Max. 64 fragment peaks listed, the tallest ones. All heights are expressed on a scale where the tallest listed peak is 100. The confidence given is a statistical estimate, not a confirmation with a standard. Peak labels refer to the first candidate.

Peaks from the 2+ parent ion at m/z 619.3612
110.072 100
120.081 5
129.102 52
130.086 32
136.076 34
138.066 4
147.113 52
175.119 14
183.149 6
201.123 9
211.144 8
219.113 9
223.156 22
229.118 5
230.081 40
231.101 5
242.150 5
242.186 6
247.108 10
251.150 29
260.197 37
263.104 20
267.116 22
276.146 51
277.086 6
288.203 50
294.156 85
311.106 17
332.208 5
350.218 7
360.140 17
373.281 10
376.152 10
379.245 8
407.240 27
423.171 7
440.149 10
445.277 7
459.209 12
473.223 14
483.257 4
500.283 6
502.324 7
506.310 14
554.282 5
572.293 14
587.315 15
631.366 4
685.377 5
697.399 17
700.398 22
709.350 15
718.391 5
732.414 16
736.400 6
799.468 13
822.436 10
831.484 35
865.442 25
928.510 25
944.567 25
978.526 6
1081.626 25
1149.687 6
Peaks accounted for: 110.07: immonium H, 129.10: a(2), 130.09: y(1)-17, 147.11: y(1), 201.12: int(VT), 223.16: int(HL-28), 242.19: y(2)-18, 251.15: int(HL), 260.20: y(2), 276.15: b(3)-18, 294.16: b(3), 350.22: int(VHL), 360.14: int(TEE), 373.28: y(3), 379.25: a(4), 407.24: b(4), 459.21: int(VTEE), 473.22: int(TEEI), 502.32: y(4), 506.31: b(5), 631.37: y(5), 718.39: b(7)-18, 732.41: y(6), 736.40: b(7), 831.48: y(7), 865.44: b(8), 944.57: y(8), 978.53: b(9), 1081.63: y(9)
Putative peptide: GVHLVTEEILK
Est. probability: 0.99
Calculated mass: 1236.7078 Da
Bond coverage: 9 of 10
Precursor neutral mass: 1236.708 Da
Order taken from the database: G1-V2

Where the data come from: Species in the dataset: Spodoptera frugiperda and Trichoplusia ni. Sample conditions: strain: Sf21; material: cells; extract: tryptic peptides, high pH reversed-phase prefractionated; method: MaxQuant Andromeda peak list, HCD FTMS. Protease for the digest: trypsin. The software merged each recognised isotope cluster into one peak at charge 1.